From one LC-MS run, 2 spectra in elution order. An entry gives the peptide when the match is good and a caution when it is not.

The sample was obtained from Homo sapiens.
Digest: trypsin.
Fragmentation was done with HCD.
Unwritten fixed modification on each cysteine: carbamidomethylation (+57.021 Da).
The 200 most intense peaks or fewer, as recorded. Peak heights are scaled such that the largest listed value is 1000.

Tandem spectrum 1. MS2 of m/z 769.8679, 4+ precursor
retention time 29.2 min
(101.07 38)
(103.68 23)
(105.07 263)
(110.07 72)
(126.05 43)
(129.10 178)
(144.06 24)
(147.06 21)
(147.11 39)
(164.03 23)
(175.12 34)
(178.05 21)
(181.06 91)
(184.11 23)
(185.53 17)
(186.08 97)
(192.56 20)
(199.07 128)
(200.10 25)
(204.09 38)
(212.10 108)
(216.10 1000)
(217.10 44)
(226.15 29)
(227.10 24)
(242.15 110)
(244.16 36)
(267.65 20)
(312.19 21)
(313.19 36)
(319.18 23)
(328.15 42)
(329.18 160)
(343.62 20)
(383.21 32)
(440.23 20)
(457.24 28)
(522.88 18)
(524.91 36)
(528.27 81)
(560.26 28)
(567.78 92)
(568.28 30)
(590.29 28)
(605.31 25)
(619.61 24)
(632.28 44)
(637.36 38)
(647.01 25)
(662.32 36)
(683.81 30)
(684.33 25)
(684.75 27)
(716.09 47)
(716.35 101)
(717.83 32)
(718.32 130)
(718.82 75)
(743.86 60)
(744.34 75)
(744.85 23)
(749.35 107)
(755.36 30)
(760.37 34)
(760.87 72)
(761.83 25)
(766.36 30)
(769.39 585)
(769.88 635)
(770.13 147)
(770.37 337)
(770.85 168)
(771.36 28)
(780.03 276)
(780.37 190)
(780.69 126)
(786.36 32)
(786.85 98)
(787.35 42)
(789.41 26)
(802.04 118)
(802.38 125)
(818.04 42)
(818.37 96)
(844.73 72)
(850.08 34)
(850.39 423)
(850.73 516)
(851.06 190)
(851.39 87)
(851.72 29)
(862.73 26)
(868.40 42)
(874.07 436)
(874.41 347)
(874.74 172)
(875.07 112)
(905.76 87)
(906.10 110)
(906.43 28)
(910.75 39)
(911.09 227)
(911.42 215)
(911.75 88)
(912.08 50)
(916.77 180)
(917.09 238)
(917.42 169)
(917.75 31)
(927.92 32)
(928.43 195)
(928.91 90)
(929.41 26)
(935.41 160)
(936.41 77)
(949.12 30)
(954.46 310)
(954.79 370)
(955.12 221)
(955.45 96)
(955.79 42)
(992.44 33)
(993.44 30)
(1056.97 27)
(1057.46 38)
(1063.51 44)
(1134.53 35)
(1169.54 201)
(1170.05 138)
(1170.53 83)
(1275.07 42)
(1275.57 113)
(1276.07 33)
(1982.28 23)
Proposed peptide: SQIQAPNPKQEPWHGEN[+0.9840]AKGESGQSTNR
Match confidence: likely, 65%
Alternative assignments: SQIQAPNPKQ[+0.9840]EPWHGENAKGESGQSTNR, long shot, 30%
The site of the modification is ambiguous.
Observed mass: 3075.442 Da
Assigned peaks (first sequence): 216.10 -> b2, 850.73 -> y23(3+) isotope, 874.07 -> y24(3+), 850.39 -> y23(3+), 954.79 -> y26(3+) isotope, 874.41 -> y24(3+) isotope, 954.46 -> y26(3+), 780.03 -> y21(3+), 955.12 -> y26(3+) 2nd isotope, 1169.54 -> y21(2+), 928.43 -> y17(2+), 851.06 -> y23(3+) 2nd isotope, 780.37 -> y21(3+) isotope, 916.77 -> y25(3+), 874.74 -> y24(3+) 2nd isotope, 935.41 -> y9, 329.18 -> b3, 1170.05 -> y21(2+) isotope, 718.32 -> y14(2+), 199.07 -> b2-17, 780.69 -> y21(3+) 2nd isotope, 1275.57 -> y23(2+) isotope, 875.07 -> y24(3+) 3rd isotope, 242.15 -> internal QI, 212.10 -> internal PN, 749.35 -> y7, 716.35 -> y26(4+) isotope, 786.85 -> y15(2+), 818.37 -> y22(3+) isotope, 955.45 -> y26(3+) 3rd isotope, 567.78 -> y11(2+), 851.39 -> y23(3+) 3rd isotope, 528.27 -> b5, 936.41 -> y9 isotope, 718.82 -> y14(2+) isotope, 110.07 -> imm(H), 716.09 -> y26(4+), 217.10 -> b2 isotope, 1063.51 -> y10, 818.04 -> y22(3+), 787.35 -> y15(2+) isotope, 1275.07 -> y23(2+), 101.07 -> imm(Q), 524.91 -> y15(3+), 662.32 -> y6, 313.19 -> internal IQA, 1134.53 -> y11, 175.12 -> y1, 1276.07 -> y23(2+) 2nd isotope, 568.28 -> y11(2+) isotope, 226.15 -> internal PK, 457.24 -> b4, 1056.97 -> y19(2+), 605.31 -> y5, 200.10 -> internal QA, 227.10 -> internal EP, 184.11 -> internal PN-28

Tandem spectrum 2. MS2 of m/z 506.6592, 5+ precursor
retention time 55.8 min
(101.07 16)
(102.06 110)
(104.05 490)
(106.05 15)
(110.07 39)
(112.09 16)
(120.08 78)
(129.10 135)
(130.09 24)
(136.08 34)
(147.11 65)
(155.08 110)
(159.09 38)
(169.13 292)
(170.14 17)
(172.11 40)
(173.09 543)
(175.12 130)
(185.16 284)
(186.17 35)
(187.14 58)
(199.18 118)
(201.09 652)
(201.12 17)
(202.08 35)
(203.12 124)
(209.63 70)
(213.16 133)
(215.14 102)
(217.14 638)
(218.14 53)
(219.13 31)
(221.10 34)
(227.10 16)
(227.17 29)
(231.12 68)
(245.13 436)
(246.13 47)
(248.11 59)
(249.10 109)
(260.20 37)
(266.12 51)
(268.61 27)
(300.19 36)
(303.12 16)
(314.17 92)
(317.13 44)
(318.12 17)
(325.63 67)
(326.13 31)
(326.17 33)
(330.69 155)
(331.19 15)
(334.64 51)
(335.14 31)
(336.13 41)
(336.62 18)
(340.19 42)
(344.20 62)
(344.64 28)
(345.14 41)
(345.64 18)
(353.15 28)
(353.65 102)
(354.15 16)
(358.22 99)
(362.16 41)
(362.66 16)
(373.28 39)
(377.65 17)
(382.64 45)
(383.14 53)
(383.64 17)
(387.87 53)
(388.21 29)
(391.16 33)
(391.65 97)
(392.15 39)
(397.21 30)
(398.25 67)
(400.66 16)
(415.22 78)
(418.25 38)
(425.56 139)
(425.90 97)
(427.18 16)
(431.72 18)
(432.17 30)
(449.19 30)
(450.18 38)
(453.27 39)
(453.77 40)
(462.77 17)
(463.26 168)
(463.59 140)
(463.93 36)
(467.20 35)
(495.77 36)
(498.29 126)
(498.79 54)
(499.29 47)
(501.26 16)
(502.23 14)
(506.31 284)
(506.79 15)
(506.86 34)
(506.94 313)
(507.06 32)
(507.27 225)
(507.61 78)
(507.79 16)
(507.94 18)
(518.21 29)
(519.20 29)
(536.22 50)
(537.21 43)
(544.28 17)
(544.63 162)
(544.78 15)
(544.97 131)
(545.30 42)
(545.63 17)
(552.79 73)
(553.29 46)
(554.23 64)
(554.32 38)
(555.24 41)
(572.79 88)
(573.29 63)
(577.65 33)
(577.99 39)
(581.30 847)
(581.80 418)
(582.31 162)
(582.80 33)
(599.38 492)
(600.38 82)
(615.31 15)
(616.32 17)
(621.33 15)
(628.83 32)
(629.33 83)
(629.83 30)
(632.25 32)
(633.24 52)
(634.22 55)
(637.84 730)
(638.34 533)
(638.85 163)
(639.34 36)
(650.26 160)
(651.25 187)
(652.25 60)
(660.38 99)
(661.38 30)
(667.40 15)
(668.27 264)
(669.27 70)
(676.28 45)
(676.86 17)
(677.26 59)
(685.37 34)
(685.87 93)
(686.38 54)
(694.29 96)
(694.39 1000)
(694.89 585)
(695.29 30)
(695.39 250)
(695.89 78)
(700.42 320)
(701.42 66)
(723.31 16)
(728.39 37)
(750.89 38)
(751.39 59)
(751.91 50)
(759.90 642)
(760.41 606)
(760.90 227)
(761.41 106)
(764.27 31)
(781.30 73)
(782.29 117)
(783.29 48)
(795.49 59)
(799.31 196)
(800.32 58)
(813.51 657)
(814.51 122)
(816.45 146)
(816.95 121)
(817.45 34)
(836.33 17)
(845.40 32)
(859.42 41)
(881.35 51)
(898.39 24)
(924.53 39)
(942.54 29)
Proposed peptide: QHSNSNMVIMLIGNKSDLESRR
Match confidence: near certain, 99%
Alternative assignments: none close
Mods: none
Molecular formula: C103H177N35O35S2
Intensity explained: 66%
Observed mass: 2528.260 Da
Assigned peaks: 694.39 -> y12(2+), 581.30 -> y10(2+), 637.84 -> y11(2+), 759.90 -> y13(2+), 217.14 -> internal IM-28, 760.41 -> y13(2+) isotope, 694.89 -> y12(2+) isotope, 638.34 -> y11(2+) isotope, 104.05 -> imm(M), 245.13 -> internal IM, 581.80 -> y10(2+) isotope, 185.16 -> internal VI-28, 668.27 -> b6, 695.39 -> y12(2+) 2nd isotope, 760.90 -> y13(2+) 2nd isotope, 799.31 -> b7, 651.25 -> b6-17, 463.26 -> y12(3+), 638.85 -> y11(2+) 2nd isotope, 544.63 -> y14(3+), 582.31 -> y10(2+) 2nd isotope, 650.26 -> b6-18, 330.69 -> y5(2+), 816.45 -> y14(2+), 463.59 -> y12(3+) isotope, 425.56 -> y11(3+), 213.16 -> internal VI, 544.97 -> y14(3+) isotope, 175.12 -> y1, 203.12 -> internal MV-28, 816.95 -> y14(2+) isotope, 199.18 -> internal LI-28, 782.29 -> b7-17, 102.06 -> imm(E), 249.10 -> b2-17, 761.41 -> y13(2+) 3rd isotope, 358.22 -> internal IML, 660.38 -> y5, 391.65 -> b7-17(2+), 425.90 -> y11(3+) isotope, 685.87 -> y12-17(2+), 572.79 -> y10-17(2+), 629.33 -> y11-17(2+), 695.89 -> y12(2+) 3rd isotope, 781.30 -> b7-18, 552.79 -> y9(2+), 209.63 -> y3(2+), 669.27 -> b6 isotope, 231.12 -> internal MV, 325.63 -> b6-18(2+), 554.23 -> b5, 573.29 -> y10-17(2+) isotope, 344.20 -> internal MVI, 652.25 -> b6-17 isotope, 751.39 -> y13-17(2+), 248.11 -> b2-18, 800.32 -> b7 isotope, 686.38 -> y12-17(2+) isotope, 387.87 -> y10(3+), 218.14 -> internal IM-28 isotope, 334.64 -> b6(2+), 881.35 -> b8-17, 266.12 -> b2, 536.22 -> b5-18, 783.29 -> b7-17 isotope, 246.13 -> internal IM isotope, 553.29 -> y9(2+) isotope, 545.30 -> y14(3+) 2nd isotope, 555.24 -> b5 isotope, 336.13 -> b3-17, 577.99 -> y15(3+) isotope, 110.07 -> imm(H), 392.15 -> b7-17(2+) isotope, 418.25 -> y3, 750.89 -> y13-18(2+), 450.18 -> b4-17, 495.77 -> y8(2+), 463.93 -> y12(3+) 2nd isotope, 202.08 -> internal SN, 186.17 -> internal VI-28 isotope, 467.20 -> b4, 685.37 -> y12-18(2+), 817.45 -> y14(2+) 2nd isotope, 577.65 -> y15(3+), 391.16 -> b7-18(2+), 845.40 -> y7-17, 628.83 -> y11-18(2+), 335.14 -> b6(2+) isotope, 326.13 -> b6-17(2+), 449.19 -> b4-18, 661.38 -> y5 isotope, 629.83 -> y11-17(2+) isotope, 227.17 -> internal LI, 388.21 -> y10(3+) isotope, 353.15 -> b3, 268.61 -> b5-18(2+), 898.39 -> b8, 431.72 -> y7(2+), 544.28 -> y9-17(2+), 545.63 -> y14(3+) 3rd isotope, 101.07 -> a1, 112.09 -> imm(R-17), 544.78 -> y9-17(2+) isotope, 621.33 -> y16(3+), 331.19 -> y5(2+) isotope